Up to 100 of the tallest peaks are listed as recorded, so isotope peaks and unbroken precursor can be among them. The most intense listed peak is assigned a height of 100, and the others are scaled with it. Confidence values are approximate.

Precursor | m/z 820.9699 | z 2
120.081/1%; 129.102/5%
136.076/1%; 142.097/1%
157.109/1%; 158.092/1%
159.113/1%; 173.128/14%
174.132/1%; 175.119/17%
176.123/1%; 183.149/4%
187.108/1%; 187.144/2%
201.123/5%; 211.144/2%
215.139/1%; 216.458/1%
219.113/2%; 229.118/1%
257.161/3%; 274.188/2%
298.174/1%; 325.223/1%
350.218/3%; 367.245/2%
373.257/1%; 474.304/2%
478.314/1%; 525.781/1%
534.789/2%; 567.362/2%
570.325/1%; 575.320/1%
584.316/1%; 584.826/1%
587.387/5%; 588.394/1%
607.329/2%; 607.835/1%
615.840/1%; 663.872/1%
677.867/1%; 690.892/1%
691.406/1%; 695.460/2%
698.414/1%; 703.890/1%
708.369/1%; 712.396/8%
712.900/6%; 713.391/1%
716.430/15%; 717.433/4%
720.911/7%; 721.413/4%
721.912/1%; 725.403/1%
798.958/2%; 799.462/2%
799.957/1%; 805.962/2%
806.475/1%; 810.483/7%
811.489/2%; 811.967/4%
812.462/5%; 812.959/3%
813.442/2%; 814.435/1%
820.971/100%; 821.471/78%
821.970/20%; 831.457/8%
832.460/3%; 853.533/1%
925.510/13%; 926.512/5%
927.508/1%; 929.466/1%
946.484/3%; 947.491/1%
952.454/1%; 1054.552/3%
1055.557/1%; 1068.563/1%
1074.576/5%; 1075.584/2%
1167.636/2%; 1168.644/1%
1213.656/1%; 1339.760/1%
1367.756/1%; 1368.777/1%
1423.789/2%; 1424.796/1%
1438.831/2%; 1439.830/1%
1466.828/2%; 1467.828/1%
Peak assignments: 175.119 -> y1 +R, 274.188 -> y2 +V, 373.257 -> y3 +V, 474.304 -> y4 +T, 587.387 -> y5 +I, 716.430 -> y6 +E, 831.457 -> y7 +D, 946.484 -> y8 +D, 1074.576 -> y9 +K, 615.840 -> y10²⁺ +R, 720.911 -> y12²⁺ +PI, 201.123 -> b2 +SI, 298.174 -> b3 +P, 567.362 -> b5 +IR, 695.460 -> b6 +K, 810.483 -> b7 +D, 925.510 -> b8 +D, 1054.552 -> b9 +E, 1167.636 -> b10 +I, 584.316 -> b10²⁺, 1367.756 -> b12 +TV, 1466.828 -> b13 +V, 157.109 -> y1-H2O, 158.092 -> y1-NH3, 257.161 -> y2-NH3, 698.414 -> y6-H2O, 813.442 -> y7-H2O, 814.435 -> y7-NH3, 1213.656 -> y10-NH3, 607.329 -> y10-NH3²⁺, 663.872 -> y11-NH3²⁺, 1423.789 -> y12-NH3, 712.396 -> y12-NH3²⁺, 575.320 -> b10-H2O²⁺, 725.403 -> b13-NH3²⁺, 173.128 -> a2, 1339.760 -> a12, 1438.831 -> a13, 811.967 -> precursor-H2O²⁺, 812.462 -> precursor-NH3²⁺, 820.971 -> precursor²⁺, 183.149 -> IP-CO internal, 187.144 -> IT-CO internal, 211.144 -> IP internal, 215.139 -> IT internal, 367.245 -> PIR internal, 174.132 -> a2 isotope, 176.123 -> y1 isotope, 588.394 -> y5 isotope, 607.835 -> y10-NH3²⁺ isotope, 712.900 -> y12-NH3²⁺ isotope, 717.433 -> y6 isotope, 721.413 -> y12²⁺ isotope, 721.912 -> y12²⁺ 2nd isotope, 811.489 -> b7 isotope, 812.959 -> precursor-NH3²⁺ isotope, 821.471 -> precursor²⁺ isotope, 821.970 -> precursor²⁺ 2nd isotope, 832.460 -> y7 isotope, 926.512 -> b8 isotope, 927.508 -> b8 2nd isotope, 947.491 -> y8 isotope, 1055.557 -> b9 isotope, 1075.584 -> y9 isotope, 1168.644 -> b10 isotope, 1424.796 -> y12-NH3 isotope, 1439.830 -> a13 isotope, 1467.828 -> b13 isotope
Call: SIPIRKDDEITVVR, very strong
Modified residues: none
Matched intensity: 91%
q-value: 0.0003
Protein match: Ribosomal protein L24 (AA0117_g412, A0A177DU06)
Observed mass: 1639.925 Da
Order not shown by the fragments: S1-I2

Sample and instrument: Experimental condition: organism: Alternaria alternata; material: resting conidia. Digestion: trypsin. The mass spectrometer used for acquisition was Q Exactive.